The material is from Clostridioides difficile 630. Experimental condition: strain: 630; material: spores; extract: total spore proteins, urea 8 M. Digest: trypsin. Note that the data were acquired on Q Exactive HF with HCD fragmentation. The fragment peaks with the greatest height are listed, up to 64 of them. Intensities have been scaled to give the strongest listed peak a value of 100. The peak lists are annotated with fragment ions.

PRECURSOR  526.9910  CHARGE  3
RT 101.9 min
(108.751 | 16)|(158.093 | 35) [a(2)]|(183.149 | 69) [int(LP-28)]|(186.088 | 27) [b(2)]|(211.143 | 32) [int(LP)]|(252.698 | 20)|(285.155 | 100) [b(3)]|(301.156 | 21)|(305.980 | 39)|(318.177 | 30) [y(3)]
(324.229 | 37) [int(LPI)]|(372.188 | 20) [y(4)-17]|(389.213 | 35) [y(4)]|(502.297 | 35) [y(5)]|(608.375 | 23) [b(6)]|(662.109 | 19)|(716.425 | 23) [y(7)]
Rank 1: NAVLPIIAATLLANGK
Confidence in the match: 90%
Alternatives: none
Chemical formula: C72H127N19O20 | Calculated monoisotopic mass: 1577.9505 Da | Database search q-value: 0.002 | Protein's organism: Clostridioides difficile